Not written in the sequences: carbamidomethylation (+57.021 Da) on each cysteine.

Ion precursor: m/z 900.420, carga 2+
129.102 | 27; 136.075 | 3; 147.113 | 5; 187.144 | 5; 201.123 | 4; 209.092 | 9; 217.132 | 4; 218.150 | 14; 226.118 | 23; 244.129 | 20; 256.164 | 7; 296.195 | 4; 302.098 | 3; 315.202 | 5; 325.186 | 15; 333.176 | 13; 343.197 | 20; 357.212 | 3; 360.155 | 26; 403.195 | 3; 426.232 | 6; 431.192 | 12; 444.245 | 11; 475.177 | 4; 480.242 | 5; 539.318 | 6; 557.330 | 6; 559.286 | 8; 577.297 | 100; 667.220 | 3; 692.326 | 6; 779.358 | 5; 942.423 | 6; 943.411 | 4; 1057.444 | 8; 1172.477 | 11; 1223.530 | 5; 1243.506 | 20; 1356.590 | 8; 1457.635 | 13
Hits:
1) DKVTIADDYSDPFDAK 99%
Mods: none | Chemical formula: C79H118N18O30 | Calculated mass: 1798.8261 Da | Intensity explained: 90% | Cleavages seen: 14 of 15 | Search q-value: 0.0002 | Stretches of unproven order: D1-K2
Fragment assignments: 129.10 y1-H2O | 136.08 Imm-Y | 147.11 y1 | 201.12 y2-NH3 | 218.15 y2 | 226.12 b2-H2O | 244.13 b2 | 302.10 int(ADD) | 315.20 a3 | 325.19 b3-H2O | 333.18 y3 | 343.20 b3 | 360.16 int(DPF) | 426.23 b4-H2O | 431.19 int(PFDA) | 444.25 b4 | 480.24 y4 | 539.32 b5-H2O | 557.33 b5 | 559.29 y5-H2O | 577.30 y5 | 692.33 y6 | 779.36 y7 | 942.42 y8 | 1057.44 y9 | 1172.48 y10 | 1223.53 b11 | 1243.51 y11 | 1356.59 y12 | 1457.64 y13

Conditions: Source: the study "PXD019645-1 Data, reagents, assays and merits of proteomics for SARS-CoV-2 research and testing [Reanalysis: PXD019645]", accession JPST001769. Protease: trypsin. Which instrument? Orbitrap Fusion Lumos.